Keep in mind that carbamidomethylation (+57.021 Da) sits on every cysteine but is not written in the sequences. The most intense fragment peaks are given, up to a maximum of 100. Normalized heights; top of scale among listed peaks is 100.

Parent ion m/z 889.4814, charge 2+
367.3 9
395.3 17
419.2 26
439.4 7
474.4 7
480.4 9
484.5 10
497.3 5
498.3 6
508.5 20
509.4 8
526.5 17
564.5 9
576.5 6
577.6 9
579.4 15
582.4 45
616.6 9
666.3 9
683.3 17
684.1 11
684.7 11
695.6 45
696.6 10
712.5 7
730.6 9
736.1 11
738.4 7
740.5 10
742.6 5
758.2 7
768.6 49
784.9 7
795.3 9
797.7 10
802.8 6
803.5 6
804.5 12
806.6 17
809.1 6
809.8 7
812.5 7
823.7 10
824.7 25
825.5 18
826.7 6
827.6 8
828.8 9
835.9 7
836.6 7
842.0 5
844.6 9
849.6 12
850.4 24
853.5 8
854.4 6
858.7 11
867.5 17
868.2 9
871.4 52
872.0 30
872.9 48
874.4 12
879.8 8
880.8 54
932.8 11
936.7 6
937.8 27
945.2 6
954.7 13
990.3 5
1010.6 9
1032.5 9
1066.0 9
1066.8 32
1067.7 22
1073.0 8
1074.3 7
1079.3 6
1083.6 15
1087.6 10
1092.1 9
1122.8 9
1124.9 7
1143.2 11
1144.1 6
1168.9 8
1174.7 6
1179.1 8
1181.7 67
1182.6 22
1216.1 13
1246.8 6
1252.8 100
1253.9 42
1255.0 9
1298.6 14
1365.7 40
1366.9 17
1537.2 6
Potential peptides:
1. EIGLLADEIEIYGKSK - 99%
Modified residues: none; Calculated monoisotopic mass: 1776.9509 Da; Taxon: Mus musculus; Observed mass: 1776.948 Da
Peak labels: 395.3 (b_4-H2O), 508.5 (b_5-H2O), 509.4 (b_5-H2O isotope), 526.5 (b_5), 564.5 (y_5-H2O), 579.4 (b_6-H2O), 582.4 (y_5), 695.6 (y_6), 696.6 (y_6 isotope), 712.5 (b_7), 768.6 (y_14 2+), 823.7 (b_8-H2O), 824.7 (y_7), 880.8 (parent-H2O 2+), 936.7 (b_9-H2O), 937.8 (y_8), 954.7 (b_9), 1066.8 (y_9), 1067.7 (y_9 isotope), 1083.6 (b_10), 1168.9 (a_11), 1181.7 (y_10), 1182.6 (y_10 isotope), 1252.8 (y_11), 1253.9 (y_11 isotope)

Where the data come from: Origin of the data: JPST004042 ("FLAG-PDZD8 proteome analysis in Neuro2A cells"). Sample from Mus musculus. Recorded for this sample: strain: Neuro2A; material: cells; extract: anti-FLAG immunoprecipitate, SDS-PAGE separated. Digestion of the proteins employed trypsin. Instrument = LTQ Orbitrap. Fragment tolerance: 0.5 m/z.